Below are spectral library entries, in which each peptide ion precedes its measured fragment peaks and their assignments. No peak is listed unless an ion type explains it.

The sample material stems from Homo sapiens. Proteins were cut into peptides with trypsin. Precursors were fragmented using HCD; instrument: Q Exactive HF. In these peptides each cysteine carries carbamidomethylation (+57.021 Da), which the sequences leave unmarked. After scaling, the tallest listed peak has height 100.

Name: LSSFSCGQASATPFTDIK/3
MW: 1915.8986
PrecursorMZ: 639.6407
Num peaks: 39
101.071 8 imm Q
120.081 17 imm F
129.102 13 y1-H2O
130.086 9 y1-NH3
131.081 7 int(AS-CO)
141.066 6 int(AS-H2O)
147.113 21 y1
159.077 12 int(AS)
173.128 37 a2
183.112 8 b2-H2O
186.087 13 int(GQ)
201.123 36 b2
207.112 16 int(SF-CO)
217.132 10 int(PF-CO)
235.107 9 int(SF)
245.128 12 int(PF)
248.070 11 int(SC)
260.196 49 y2
270.144 19 b3-H2O
346.117 16 int(CGQ)
360.699 25 y6++
375.227 10 y3
411.221 8 y7++
417.211 6 b4-H2O
433.150 12 int(SCGQ)
461.202 51 int(PFTD)
476.268 17 y4
574.289 12 int(PFTDI)
623.339 11 y5
720.393 100 y6
821.438 27 y7
867.365 9 b8
874.460 6 y8-H2O
892.478 19 y8
961.498 8 y9-H2O
979.514 24 y9
1007.417 6 b10-H2O
1032.527 12 y10-H2O
1050.547 16 y10
Probability correct: 99%